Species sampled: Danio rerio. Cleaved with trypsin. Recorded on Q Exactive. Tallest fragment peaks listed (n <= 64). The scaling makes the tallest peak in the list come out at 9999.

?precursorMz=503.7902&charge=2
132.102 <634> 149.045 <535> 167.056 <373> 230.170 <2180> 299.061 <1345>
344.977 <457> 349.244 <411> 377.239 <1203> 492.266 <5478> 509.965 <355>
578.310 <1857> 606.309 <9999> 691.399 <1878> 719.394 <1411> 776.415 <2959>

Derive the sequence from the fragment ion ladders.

A neutral mass of 1005.566 Da follows from the precursor at m/z 503.7902 with charge 2+.

The b ions, taken from the N-terminus, build up from a proton (1.007):
b1 377.239: +376.232 = F with the terminal +229.16
b2 492.266: +115.027 = D
b3 606.309: +114.043 = N
b4 719.394: +113.085 = L/I
b5 776.415: +57.021 = G
Whole peptide (MH+, less water) minus the last b ion: 212.15 = a gap that could be L/I + V

Sequence with mass gaps: (tmt)-FDNLG[212.15 Da]. Read L as L or I.

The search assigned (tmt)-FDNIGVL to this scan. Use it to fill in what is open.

VL weighs 212.152, for the gap of 212.15.
Calculated mass 1005.570 Da; observed 1005.566 Da.

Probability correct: 99%
Annotated peaks: 132.102 = y1+ | 377.239 = b1+ | 492.266 = b2+ | 606.309 = b3+ | 719.394 = b4+ | 776.415 = b5+ | 349.244 = a1+ | 578.310 = a3+ | 691.399 = a4+ | 230.170 = intact tag